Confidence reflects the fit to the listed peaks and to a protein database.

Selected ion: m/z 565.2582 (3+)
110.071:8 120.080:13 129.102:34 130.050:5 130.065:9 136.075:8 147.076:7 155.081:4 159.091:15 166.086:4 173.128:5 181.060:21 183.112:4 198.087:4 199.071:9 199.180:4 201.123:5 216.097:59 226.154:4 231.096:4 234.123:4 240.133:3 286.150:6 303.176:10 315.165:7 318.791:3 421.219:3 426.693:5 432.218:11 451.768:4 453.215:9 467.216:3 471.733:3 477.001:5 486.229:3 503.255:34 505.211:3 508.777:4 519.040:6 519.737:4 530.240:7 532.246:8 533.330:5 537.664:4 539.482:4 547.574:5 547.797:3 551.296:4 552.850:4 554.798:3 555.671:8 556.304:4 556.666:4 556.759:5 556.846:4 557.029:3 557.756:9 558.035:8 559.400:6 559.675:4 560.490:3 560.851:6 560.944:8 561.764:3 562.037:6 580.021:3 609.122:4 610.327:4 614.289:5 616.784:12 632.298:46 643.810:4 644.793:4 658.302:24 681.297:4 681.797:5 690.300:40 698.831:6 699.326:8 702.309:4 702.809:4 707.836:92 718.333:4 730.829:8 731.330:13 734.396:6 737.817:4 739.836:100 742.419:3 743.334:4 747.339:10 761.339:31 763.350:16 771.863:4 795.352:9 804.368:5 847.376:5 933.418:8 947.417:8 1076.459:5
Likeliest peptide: SQVM[Oxidation]REWEEAERQ
Confidence: secure, 99%
Other contenders: none in contention
Chemical formula: C69H108N22O26S | Share of listed intensity explained: 60% | Bond coverage: 11 of 12 | Species: Homo sapiens | Precursor neutral mass: 1692.753 Da
Fragment ions: 147.076 -> y1+ +Q; 303.176 -> y2+ +R; 432.218 -> y3+ +E; 503.255 -> y4+ +A; 632.298 -> y5+ +E; 761.339 -> y6+ +E; 947.417 -> y7+ +W; 1076.459 -> y8+ +E; 616.784 -> y9++ +R; 690.300 -> y10++ +M[Oxidation]; 739.836 -> y11++ +V; 216.097 -> b2+ +SQ; 315.165 -> b3+ +V; 747.339 -> b6+ +M[Oxidation]RE; 933.418 -> b7+ +W; 467.216 -> b7++; 130.050 -> y1-NH3+; 286.150 -> y2-NH3+; 486.229 -> y4-NH3+; 614.289 -> y5-H2O+; 743.334 -> y6-H2O+; 658.302 -> y10-CH4SO++; 681.297 -> y10-H2O++; 707.836 -> y11-CH4SO++; 730.829 -> y11-H2O++; 795.352 -> y12-NH3++; 198.087 -> b2-H2O+; 199.071 -> b2-NH3+; 847.376 -> p++; 159.091 -> imm(W); 681.797 -> y10-H2O++ M+1; 731.330 -> y11-H2O++ M+1

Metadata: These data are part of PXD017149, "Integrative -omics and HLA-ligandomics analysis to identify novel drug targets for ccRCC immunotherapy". The sample material stems from Homo sapiens. No protease was added before measurement. Precursors were fragmented using HCD; instrument: LTQ Orbitrap.